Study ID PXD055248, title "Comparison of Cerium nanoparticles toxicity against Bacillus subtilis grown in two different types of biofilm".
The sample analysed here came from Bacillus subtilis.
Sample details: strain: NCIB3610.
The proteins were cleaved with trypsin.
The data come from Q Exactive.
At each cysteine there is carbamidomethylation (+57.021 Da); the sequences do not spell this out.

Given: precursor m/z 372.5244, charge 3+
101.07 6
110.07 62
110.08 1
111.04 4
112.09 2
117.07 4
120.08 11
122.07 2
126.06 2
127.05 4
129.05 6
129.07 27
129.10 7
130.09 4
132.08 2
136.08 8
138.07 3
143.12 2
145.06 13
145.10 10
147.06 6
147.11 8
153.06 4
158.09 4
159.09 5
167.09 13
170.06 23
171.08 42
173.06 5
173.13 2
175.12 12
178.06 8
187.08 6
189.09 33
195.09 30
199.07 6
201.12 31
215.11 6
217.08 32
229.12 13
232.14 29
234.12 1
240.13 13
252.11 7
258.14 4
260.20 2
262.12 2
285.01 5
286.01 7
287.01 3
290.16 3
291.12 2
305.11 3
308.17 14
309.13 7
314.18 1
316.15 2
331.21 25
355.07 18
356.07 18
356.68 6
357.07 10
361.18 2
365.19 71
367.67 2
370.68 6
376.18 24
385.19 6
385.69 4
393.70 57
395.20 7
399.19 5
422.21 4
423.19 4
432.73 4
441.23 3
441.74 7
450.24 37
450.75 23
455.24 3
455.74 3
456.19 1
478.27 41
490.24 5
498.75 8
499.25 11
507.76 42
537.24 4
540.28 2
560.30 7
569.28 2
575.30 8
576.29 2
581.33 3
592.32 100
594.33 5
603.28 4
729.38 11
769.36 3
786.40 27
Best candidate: TDLGHNFVGR
Confidence in the match: 99%
PTMs: none
Matched intensity: 65%
Cleavages seen: 9 of 9
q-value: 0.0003
Protein: Cell wall-associated protease (wprA, P54423)
Location: 478-487
Neutral mass: 1114.551 Da
Stretches of unproven order: none
Assignments:
m/z 175.12: y1
m/z 232.14: y2
m/z 331.21: y3
m/z 478.27: y4
m/z 592.32: y5
m/z 729.38: y6
m/z 365.19: y6++
m/z 786.40: y7
m/z 393.70: y7++
m/z 450.24: y8++
m/z 507.76: y9++
m/z 217.08: b2
m/z 158.09: y1-NH3
m/z 215.11: y2-NH3
m/z 314.18: y3-NH3
m/z 575.30: y5-NH3
m/z 356.68: y6-NH3++
m/z 769.36: y7-NH3
m/z 385.19: y7-NH3++
m/z 441.74: y8-NH3++
m/z 498.75: y9-H2O++
m/z 499.25: y9-NH3++
m/z 199.07: b2-H2O
m/z 189.09: a2
m/z 167.09: internal-GH-CO
m/z 195.09: internal-GH
m/z 201.12: internal-DL-CO
m/z 229.12: internal-DL
m/z 234.12: internal-NF-CO
m/z 252.11: internal-HN
m/z 262.12: internal-NF
m/z 308.17: internal-LGH
m/z 309.13: internal-GHN
m/z 361.18: internal-NFV
m/z 422.21: internal-LGHN
m/z 423.19: internal-DLGH
m/z 110.07: imm. H
m/z 112.09: imm. R-NH3
m/z 120.08: imm. F